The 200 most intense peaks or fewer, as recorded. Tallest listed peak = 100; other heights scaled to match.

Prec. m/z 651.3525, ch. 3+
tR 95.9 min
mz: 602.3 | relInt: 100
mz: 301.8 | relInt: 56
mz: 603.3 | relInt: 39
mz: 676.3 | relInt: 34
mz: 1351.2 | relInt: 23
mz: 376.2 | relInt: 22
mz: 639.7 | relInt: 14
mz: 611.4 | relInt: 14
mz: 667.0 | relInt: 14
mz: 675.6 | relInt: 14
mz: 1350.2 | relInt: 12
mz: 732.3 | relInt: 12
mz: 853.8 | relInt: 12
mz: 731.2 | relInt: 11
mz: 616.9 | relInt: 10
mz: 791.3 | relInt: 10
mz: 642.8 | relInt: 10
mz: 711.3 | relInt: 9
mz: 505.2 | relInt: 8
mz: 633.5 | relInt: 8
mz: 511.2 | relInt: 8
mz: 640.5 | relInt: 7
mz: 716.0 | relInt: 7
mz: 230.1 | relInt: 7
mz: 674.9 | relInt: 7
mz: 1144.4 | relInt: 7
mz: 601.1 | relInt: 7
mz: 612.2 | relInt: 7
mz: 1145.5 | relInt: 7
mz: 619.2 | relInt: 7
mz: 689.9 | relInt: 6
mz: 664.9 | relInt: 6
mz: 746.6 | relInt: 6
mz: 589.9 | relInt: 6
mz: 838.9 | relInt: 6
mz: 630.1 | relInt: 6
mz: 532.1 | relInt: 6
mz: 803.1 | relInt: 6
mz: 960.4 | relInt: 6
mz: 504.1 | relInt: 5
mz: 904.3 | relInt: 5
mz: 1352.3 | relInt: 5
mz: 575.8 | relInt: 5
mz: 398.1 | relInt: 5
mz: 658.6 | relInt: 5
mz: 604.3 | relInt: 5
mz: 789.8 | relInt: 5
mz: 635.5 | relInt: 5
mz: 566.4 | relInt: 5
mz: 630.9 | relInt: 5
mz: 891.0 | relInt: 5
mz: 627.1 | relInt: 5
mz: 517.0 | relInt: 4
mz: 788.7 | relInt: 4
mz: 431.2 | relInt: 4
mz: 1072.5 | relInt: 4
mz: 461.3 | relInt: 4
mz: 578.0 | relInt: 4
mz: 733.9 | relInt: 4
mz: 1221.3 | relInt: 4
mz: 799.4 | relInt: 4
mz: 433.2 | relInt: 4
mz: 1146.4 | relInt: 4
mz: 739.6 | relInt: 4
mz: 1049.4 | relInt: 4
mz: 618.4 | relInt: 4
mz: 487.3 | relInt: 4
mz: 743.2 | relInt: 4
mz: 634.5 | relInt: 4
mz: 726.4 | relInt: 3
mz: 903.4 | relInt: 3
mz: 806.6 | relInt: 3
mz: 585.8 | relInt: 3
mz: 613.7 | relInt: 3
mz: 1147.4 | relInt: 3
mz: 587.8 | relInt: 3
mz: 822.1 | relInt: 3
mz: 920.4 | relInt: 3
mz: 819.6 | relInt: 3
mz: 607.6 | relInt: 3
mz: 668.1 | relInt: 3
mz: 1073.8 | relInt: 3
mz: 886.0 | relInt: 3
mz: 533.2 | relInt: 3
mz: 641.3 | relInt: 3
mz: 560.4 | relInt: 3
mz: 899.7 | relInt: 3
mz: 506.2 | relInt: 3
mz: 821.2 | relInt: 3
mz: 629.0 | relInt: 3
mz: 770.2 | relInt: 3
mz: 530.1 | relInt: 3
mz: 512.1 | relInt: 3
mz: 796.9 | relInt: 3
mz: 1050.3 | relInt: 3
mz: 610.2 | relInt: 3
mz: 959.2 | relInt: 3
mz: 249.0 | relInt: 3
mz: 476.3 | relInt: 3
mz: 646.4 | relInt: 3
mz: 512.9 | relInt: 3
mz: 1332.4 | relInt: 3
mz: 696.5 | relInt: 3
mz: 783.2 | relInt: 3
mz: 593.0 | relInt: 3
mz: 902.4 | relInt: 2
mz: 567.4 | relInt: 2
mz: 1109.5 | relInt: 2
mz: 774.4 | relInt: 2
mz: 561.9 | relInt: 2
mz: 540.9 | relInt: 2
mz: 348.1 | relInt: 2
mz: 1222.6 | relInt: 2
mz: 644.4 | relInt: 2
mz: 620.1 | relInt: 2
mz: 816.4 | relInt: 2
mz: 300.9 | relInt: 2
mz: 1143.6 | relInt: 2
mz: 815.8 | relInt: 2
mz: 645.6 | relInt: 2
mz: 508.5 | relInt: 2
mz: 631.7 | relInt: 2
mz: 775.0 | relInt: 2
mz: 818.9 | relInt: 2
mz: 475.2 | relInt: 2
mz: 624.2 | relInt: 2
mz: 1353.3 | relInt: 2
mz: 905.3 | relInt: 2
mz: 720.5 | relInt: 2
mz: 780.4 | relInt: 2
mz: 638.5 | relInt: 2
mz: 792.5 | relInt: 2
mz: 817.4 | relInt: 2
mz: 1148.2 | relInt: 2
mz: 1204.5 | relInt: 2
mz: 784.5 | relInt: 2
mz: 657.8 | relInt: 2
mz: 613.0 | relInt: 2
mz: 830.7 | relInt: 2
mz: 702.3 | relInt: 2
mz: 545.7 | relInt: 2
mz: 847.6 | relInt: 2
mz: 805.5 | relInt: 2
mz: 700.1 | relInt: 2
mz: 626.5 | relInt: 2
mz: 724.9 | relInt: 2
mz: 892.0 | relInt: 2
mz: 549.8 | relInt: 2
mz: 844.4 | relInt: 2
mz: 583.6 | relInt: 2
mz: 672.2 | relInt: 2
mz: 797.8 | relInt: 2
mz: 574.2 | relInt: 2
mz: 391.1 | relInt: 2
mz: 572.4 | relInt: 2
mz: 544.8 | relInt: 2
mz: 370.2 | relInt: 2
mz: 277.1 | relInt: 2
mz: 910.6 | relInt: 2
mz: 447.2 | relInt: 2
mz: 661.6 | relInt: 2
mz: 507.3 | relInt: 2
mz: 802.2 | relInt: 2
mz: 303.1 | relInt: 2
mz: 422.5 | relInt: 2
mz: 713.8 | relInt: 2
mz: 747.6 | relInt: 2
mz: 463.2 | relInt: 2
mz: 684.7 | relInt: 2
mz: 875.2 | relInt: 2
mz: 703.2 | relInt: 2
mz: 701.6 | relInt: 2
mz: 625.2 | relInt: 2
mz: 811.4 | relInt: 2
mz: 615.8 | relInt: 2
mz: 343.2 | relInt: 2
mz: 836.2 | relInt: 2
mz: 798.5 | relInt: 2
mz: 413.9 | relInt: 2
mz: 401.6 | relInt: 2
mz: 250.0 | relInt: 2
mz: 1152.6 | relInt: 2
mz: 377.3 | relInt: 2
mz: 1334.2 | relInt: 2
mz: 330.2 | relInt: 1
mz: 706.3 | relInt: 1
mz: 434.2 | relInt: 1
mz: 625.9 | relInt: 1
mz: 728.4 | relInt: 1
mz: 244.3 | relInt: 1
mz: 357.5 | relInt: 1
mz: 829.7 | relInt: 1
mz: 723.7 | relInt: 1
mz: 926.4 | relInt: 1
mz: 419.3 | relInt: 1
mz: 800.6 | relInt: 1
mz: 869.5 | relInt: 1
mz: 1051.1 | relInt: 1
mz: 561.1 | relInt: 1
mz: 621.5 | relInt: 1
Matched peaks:
y1+ +K[+229.1629]	376.2
y2+ +E	505.2
y3+ +P	602.3
y3++	301.8
y4+ +E	731.2
y6+ +TA	903.4
y9++ +TVE	616.9
y11++ +ST	711.3
b3+ +YIA	348.1
b6+ +IAS	619.2
b9+ +TTV	920.4
b10+ +E	1049.4
b12++ +TA	611.4
b13++ +E	676.3
b13-H2O++ or y10++	667.0
y1+ isotope	377.3
y2+ isotope	506.2
y3+ isotope	603.3
b6+ isotope	620.1
b10+ isotope	1050.3
Likeliest peptide: YIAIASTTVETAEPEK[+229.1629] (99%)
Formula: C84[13C]4H143N18[15N]O30 | Bonds covered: 10 of 15 | Species: Mus musculus

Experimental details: Organisms in this study: Homo sapiens and Mus musculus. Conditions of this sample: material: hippocampus; tmt channels: Ubqln2 knockout and wild type littermates mixed; method: TMT10-plex SPS-MS3, Orbitrap Fusion; fraction: 8. The proteins had been digested by trypsin. The peptide ions were fragmented by CID. Fragments were measured at unit resolution, so match them within 0.5 m/z.